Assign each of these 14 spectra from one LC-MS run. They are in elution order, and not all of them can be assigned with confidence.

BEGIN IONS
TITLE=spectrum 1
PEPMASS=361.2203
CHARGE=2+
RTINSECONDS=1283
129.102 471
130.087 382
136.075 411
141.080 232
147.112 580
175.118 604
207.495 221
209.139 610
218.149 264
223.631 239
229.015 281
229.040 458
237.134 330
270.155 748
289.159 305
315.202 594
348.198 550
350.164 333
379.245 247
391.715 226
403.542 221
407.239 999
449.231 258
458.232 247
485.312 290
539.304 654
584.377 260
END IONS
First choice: HVGLPAK [high]
Modifications: none | Error: -3.1 ppm | Residues the ladder does not order: G3-L4
Annotated peaks: 407.239 b4+ | 209.139 a2+ | 315.202 y3+ | 147.112 y1+ | 129.102 y1-H2O+ | 130.087 y1-NH3+ | 237.134 b2+ | 485.312 y5+ | 218.149 y2+ | 584.377 y6+ | 379.245 a4+

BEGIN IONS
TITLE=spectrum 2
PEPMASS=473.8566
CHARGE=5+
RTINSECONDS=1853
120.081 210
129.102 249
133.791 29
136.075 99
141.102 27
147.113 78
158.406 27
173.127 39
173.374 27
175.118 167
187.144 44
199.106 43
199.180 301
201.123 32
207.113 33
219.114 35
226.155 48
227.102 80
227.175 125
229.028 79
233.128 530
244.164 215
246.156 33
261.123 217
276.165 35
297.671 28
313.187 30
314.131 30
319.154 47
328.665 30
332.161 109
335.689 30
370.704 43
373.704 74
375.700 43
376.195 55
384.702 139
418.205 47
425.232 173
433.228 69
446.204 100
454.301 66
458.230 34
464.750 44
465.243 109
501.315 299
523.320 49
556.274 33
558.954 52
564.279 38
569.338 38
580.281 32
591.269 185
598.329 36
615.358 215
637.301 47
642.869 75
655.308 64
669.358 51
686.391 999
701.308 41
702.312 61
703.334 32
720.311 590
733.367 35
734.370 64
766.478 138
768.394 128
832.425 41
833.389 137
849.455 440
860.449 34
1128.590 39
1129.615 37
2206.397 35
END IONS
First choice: KGGHSSTLPESFENKPSKPIPK [fairly high]
Modifications: none | Error: +1.2 ppm | Residues the ladder does not order: K1-T7, E13-K15, P16-K18, P19-I20
Annotated peaks: 686.391 y12++ | 129.102 y1-H2O+ | 244.164 y2+ | 120.081 imm. F | 384.702 b8++ | 766.478 y7+ | 768.394 b8+ | 147.113 y1+ | 642.869 y11++ | 433.228 b9++ | 454.301 y4+ | 655.308 b7+ | 376.195 b8-NH3++ | 523.320 PSKPI internal | 226.155 y2-H2O+ | 637.301 b7-H2O+ | 319.154 b7-H2O++ | 375.700 b8-H2O++ | 569.338 y10++ | 219.114 b7+++ | 313.187 KPS internal

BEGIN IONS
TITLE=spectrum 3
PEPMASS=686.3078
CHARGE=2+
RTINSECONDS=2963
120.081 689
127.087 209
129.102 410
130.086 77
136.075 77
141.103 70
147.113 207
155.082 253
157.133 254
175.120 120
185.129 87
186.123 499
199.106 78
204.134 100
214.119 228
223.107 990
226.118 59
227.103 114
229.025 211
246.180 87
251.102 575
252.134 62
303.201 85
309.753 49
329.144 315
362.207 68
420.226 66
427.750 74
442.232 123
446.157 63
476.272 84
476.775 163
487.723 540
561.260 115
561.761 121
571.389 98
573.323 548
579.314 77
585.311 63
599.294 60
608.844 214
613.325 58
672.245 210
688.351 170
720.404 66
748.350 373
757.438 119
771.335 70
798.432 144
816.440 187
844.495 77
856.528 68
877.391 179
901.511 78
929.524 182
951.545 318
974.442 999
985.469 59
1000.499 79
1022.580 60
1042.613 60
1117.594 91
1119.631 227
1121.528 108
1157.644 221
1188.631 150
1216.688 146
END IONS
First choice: SYFPESQN[Deamidated]DVGK [medium] or SYFPESQ[Deamidated]NDVGK [very low]
The doubt is over which residue is modified.
Annotated peaks, taking the likeliest candidate: 974.442 y9+ | 223.107 a2+ | 120.081 imm. F | 251.102 b2+ | 487.723 y9++ | 186.123 y2-H2O+ | 129.102 y1-H2O+ | 748.350 y7+ | 672.245 PESQN[Deamidated]D internal | 147.113 y1+ | 877.391 y8+ | 561.761 y10++ M+1 | 561.260 y10++ | 204.134 y2+ | 303.201 y3+ | 136.075 imm. Y | 130.086 y1-NH3+

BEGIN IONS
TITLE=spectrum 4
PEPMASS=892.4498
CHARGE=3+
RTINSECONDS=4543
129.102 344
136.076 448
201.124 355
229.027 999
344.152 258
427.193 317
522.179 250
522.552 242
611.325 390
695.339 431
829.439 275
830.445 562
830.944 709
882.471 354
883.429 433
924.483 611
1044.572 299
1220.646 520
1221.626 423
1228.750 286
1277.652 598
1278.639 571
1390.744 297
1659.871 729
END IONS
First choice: VEDGAGTAGGTVPATIGPAQPFFKEEK picked at isotope +1 [low]
Annotated peaks: 1659.871 y15+ | 830.944 y15++ M+1 | 924.483 y7+ | 1277.652 y11+ | 830.445 y15++ | 1220.646 y10+ | 201.124 a2+ | 129.102 y1-H2O+ | 1390.744 y12+ | 344.152 b3+

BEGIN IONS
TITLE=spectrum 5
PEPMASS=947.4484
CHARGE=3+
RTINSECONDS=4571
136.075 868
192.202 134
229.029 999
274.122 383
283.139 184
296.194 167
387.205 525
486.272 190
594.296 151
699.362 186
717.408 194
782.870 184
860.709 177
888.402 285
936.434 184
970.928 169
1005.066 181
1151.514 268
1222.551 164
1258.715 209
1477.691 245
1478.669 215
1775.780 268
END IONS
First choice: LC[Carbamidomethyl]LVLQSSYPNSPSAASQSYEC[Carbamidomethyl]LHK picked at isotope +1 [fairly high]
Modifications: carbamidomethylation on C2 and carbamidomethylation on C22 | Residues the ladder does not order: L1-C2, L5-Y9, P10-N11, P13-A15, S17-Q18, S19-K25
Annotated peaks: 136.075 imm. Y | 387.205 b3+ | 274.122 b2+ | 888.402 y16++ | 1151.514 y9+ | 1775.780 y16+ | 1477.691 y13+ | 486.272 b4+ | 782.870 y14++ | 936.434 y7+ | 1222.551 y10+

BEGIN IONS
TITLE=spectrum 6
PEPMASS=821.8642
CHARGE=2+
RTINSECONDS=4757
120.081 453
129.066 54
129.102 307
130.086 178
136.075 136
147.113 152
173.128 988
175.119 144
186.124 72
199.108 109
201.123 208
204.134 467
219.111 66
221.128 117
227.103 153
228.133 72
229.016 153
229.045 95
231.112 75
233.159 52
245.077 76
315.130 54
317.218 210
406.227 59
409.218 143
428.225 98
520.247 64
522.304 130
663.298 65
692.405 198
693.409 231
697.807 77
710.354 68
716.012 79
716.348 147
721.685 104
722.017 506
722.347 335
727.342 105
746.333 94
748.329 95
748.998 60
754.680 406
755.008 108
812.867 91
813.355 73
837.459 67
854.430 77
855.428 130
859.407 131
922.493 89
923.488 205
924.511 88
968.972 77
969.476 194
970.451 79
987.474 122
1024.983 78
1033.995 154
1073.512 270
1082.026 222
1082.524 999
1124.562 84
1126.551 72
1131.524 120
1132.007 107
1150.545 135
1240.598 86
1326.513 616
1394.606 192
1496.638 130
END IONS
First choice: FTDEYQLYEDIGK with a sodium ion in place of a proton (+21.982 Da) (unlocalised) [fairly high]
Annotated peaks: 1326.513 b10+ | 204.134 y2+ | 120.081 imm. F | 129.102 y1-H2O+ | 317.218 y3+ | 1394.606 y11+ | 130.086 y1-NH3+ | 147.113 y1+ | 136.075 imm. Y | 1150.545 y9+ | 987.474 y8+ | 221.128 a2+ | 748.329 y12++ | 746.333 y6+ | 970.451 y8-NH3+ | 697.807 y11++ | 231.112 b2-H2O+ | 813.355 prec-NH3++ | 186.124 y2-H2O+

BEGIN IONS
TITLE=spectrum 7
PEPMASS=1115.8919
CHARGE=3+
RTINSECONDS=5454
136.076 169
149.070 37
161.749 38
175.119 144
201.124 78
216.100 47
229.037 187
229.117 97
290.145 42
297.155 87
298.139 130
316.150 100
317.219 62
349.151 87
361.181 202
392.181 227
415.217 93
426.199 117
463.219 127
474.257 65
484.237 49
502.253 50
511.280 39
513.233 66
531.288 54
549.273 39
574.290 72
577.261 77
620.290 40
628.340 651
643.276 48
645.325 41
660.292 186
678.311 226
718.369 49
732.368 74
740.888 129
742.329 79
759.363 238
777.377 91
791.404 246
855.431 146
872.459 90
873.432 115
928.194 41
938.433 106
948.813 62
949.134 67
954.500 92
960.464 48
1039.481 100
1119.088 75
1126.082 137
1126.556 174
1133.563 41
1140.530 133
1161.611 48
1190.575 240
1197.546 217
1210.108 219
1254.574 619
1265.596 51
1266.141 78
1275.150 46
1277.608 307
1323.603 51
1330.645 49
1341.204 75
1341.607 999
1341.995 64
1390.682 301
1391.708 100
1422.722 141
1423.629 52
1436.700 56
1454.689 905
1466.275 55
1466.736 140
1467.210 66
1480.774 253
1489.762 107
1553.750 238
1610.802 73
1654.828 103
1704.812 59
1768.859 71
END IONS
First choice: N[Deamidated]SLVSPAQEPAPLQTAMEPQTTVVHNATDGIK [fairly high]
Modifications: deamidation on N1 | Error: -0.6 ppm | Residues the ladder does not order: N1-L3, P6-E9, P12-E18, P19-Q20, T21-V23, N26-D29, G30-K32
Annotated peaks: 628.340 y12++ | 1480.774 y14+ | 1210.108 y23++ | 855.431 y8+ | 1422.722 y27++ | 1126.082 y21++ | 298.139 b3-H2O+ | 740.888 y14++ | 426.199 PAQE internal | 316.150 b3+ | 415.217 b4+ | 954.500 y9+ | 297.155 PAQ internal | 1266.141 y24-NH3++ | 732.368 y14-NH3++ | 474.257 a5+ | 317.219 y3+ | 502.253 b5+ | 718.369 y7+ | 484.237 b5-H2O+ | 1161.611 y22++

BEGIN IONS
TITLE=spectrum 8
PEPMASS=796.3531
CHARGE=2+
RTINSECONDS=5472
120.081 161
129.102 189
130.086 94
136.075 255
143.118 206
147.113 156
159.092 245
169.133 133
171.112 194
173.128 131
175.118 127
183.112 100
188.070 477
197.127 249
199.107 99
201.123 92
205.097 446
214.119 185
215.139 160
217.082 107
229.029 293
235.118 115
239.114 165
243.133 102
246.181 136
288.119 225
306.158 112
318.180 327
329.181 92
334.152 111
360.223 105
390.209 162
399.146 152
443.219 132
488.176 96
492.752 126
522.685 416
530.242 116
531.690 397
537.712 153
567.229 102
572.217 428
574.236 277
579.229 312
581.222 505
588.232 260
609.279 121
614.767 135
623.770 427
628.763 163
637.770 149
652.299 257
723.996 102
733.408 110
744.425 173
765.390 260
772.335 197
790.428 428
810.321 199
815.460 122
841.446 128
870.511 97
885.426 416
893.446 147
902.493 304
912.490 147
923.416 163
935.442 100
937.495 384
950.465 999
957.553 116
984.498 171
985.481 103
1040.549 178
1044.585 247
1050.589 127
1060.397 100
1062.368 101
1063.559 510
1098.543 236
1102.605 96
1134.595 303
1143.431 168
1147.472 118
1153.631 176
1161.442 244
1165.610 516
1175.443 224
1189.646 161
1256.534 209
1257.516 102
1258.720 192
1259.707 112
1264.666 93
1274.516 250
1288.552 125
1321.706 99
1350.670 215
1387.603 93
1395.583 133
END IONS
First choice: VPTFC[Carbamidomethyl]DHC[Carbamidomethyl]GSLLW [high]
Modifications: carbamidomethylation on C5 and carbamidomethylation on C8 | Error: -2.7 ppm | Residues the ladder does not order: V1-P2, T3-F4, C5-G9
Annotated peaks: 581.222 b10++ | 205.097 y1+ | 572.217 b10-H2O++ | 318.180 y2+ | 574.236 y9++ | 1274.516 b11+ | 197.127 b2+ | 159.092 imm. W | 1161.442 b10+ | 1256.534 b11-H2O+ | 1143.431 b10-H2O+ | 628.763 b11-H2O++ | 120.081 imm. F | 537.712 b9++ | 637.770 b11++ | 169.133 a2+ | 1395.583 y11+ | 1147.472 y9+ | 1387.603 b12+

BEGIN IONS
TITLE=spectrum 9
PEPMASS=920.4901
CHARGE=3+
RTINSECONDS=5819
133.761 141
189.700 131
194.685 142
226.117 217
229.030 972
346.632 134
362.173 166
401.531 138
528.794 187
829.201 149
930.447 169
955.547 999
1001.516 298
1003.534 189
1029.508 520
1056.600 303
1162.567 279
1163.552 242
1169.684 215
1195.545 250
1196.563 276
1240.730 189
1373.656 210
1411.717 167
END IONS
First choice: RLNSAVEC[Carbamidomethyl]VPYTQALTPATALDLVR picked at isotope +1 [fairly high]
Modifications: carbamidomethylation on C8 | Residues the ladder does not order: R1-C8, P10-Q13, P17-R25
Annotated peaks: 955.547 y9+ | 1029.508 b9+ | 1056.600 y10+ | 1001.516 a9+ | 1169.684 y11+ | 1373.656 b12-NH3+ | 1240.730 y12+ | 930.447 b8+

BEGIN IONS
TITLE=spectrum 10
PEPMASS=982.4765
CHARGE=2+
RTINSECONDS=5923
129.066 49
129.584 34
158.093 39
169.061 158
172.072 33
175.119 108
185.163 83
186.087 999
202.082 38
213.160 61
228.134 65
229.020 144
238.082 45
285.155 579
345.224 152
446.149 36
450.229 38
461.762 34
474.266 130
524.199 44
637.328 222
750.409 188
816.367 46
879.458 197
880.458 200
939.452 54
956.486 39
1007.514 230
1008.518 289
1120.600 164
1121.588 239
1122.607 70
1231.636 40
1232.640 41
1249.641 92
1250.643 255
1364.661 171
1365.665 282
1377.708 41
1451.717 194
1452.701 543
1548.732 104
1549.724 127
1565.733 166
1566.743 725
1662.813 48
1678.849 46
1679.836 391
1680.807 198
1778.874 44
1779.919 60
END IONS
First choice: GQVLN[Deamidated]SDELQELYEGLR [fairly high]
Modifications: deamidation on N5 | Error: -7.6 ppm | Residues the ladder does not order: G1-Q2, G15-L16
Annotated peaks: 186.087 b2+ | 1566.743 y13+ | 285.155 b3+ | 1008.518 y8+ M+1 | 1365.665 y11+ M+1 | 1007.514 y8+ | 637.328 y5+ | 880.458 y7+ M+1 | 879.458 y7+ | 1451.717 y12+ | 750.409 y6+ | 1364.661 y11+ | 1120.600 y9+ | 169.061 b2-NH3+ | 345.224 y3+ | 474.266 y4+ | 1549.724 y13-H2O+ M+1 | 175.119 y1+ | 1548.732 y13-H2O+ | 1249.641 y10+ | 185.163 VL-CO internal | 228.134 QV internal | 213.160 VL internal | 939.452 b9-H2O+ | 1778.874 y15+ | 1232.640 y10-H2O+ M+1 | 1231.636 y10-H2O+ | 158.093 a2+

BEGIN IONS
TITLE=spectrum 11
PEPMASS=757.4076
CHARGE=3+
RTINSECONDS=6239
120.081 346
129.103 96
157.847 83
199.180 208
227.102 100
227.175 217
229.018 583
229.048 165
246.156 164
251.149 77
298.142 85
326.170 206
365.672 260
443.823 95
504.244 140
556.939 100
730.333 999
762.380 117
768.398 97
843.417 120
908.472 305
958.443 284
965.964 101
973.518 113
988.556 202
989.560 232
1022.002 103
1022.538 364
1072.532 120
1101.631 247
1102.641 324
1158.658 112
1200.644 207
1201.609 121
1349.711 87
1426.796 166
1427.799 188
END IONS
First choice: ILLDTRFELPLDIPEEEAR picked at isotope +1 [fairly high]
Modifications: none | Residues the ladder does not order: L3-E8, P10-L11, P14-E15, A18-R19
Annotated peaks: 730.333 y6+ | 120.081 imm. F | 1102.641 b9+ M+1 | 958.443 y8+ | 365.672 y6++ | 1101.631 b9+ | 989.560 b8+ M+1 | 227.175 b2+ | 199.180 a2+ | 326.170 PLD internal | 988.556 b8+ | 1427.799 b12+ M+1 | 1426.796 b12+ | 246.156 y2+ | 504.244 y4+ | 843.417 y7+ | 227.102 PE internal

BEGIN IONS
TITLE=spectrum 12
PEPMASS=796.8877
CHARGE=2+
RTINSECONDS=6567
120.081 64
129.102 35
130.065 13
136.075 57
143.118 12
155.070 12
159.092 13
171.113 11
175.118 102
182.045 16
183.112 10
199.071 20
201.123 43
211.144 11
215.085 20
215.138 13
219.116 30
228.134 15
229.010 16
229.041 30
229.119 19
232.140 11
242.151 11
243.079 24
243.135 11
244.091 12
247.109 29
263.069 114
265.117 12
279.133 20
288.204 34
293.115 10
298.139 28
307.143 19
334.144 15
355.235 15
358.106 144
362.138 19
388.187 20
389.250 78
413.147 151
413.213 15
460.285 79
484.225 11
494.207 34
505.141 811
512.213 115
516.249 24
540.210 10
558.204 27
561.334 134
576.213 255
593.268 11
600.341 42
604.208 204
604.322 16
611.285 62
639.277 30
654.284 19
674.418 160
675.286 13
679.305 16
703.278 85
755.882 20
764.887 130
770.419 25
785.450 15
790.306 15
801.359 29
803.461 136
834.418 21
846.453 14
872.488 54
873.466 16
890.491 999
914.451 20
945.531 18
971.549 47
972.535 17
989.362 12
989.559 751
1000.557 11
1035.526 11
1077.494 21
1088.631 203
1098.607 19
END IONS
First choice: C[Pyro-carbamidomethyl]VDM[Oxidation]VVSELTATIR [medium]
Annotated peaks: 890.491 y8+ | 505.141 b4+ | 989.559 y9+ | 576.213 a5+ | 604.208 b5+ | 1088.631 y10+ | 674.418 y6+ | 358.106 b3+ | 803.461 y7+ | 561.334 y5+ | 764.887 prec-CH4SO++ | 263.069 DM[Oxidation] internal | 175.118 y1+ | 703.278 b6+ | 460.285 y4+ | 389.250 y3+ | 872.488 y8-H2O+ | 971.549 y9-H2O+ | 288.204 y2+ | 639.277 b6-CH4SO+ | 219.116 M[Oxidation]V-CO internal | 247.109 M[Oxidation]V internal | 243.079 b2+ | 215.085 a2+ | 362.138 VDM[Oxidation] internal | 972.535 y9-NH3+ | 873.466 y8-NH3+ | 790.306 b7+ | 785.450 y7-H2O+ | 215.138 LT internal | 675.286 a6+ | 243.135 EL internal | 540.210 b5-CH4SO+

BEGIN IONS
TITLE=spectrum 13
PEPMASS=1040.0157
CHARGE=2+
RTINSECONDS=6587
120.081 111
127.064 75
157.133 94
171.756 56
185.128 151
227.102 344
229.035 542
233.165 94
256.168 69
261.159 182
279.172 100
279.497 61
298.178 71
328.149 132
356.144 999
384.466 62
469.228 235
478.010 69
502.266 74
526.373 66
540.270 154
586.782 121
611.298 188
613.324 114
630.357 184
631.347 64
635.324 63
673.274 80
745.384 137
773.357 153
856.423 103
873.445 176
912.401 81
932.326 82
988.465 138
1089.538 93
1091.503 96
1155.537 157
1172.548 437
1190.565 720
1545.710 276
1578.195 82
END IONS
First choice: IFVGNVDGADTTPEELAALF [fairly high]
Modifications: none | Error: -1.9 ppm | Residues the ladder does not order: I1-F2, V3-V6, G8-A9, P13-E15, L16-A18, L19-F20
Annotated peaks: 356.144 PEE internal | 1190.565 b12+ | 1172.548 b12-H2O+ | 1545.710 b15+ | 469.228 PEEL internal | 611.298 PEELAA internal | 630.357 b6+ | 261.159 b2+ | 873.445 b9+ | 988.465 b10+ | 745.384 b7+ | 328.149 TPE internal | 613.324 b6-NH3+ | 120.081 imm. F | 856.423 b9-NH3+ | 279.172 y2+ | 233.165 a2+ | 1089.538 b11+

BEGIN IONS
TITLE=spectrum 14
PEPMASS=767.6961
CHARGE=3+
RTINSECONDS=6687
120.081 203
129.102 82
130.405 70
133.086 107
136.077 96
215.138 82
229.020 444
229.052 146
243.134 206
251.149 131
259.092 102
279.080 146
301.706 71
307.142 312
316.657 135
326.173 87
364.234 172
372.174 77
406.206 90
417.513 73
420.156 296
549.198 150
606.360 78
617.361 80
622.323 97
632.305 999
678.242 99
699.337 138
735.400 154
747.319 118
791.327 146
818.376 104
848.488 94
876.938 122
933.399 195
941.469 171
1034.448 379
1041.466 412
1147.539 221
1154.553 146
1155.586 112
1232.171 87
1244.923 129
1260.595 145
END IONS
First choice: C[Pyro-carbamidomethyl]YLEELLHILTDADPEVC[Carbamidomethyl]K [medium]
Annotated peaks: 632.305 y5+ | 1041.466 b8+ | 1034.448 y9+ | 307.142 y2+ | 420.156 b3+ | 1147.539 y10+ | 243.134 LE internal | 933.399 y8+ | 364.234 LLH internal | 941.469 y16++ | 549.198 b4+ | 279.080 a2+ | 791.327 b6+ | 1154.553 b9+ | 1260.595 y11+ | 699.337 y12++ | 316.657 y5++ | 251.149 LH internal | 876.938 y15++ | 747.319 y6+ | 818.376 y7+ | 259.092 EE internal | 678.242 b5+ | 136.077 imm. Y | 406.206 y3+ | 215.138 LT internal | 129.102 y1-H2O+ | 372.174 LEE internal

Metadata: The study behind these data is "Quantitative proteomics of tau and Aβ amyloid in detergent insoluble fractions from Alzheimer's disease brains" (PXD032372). Organism of origin: Homo sapiens. Protease: trypsin. Instrument used: Orbitrap Eclipse. Fragmentation used: HCD.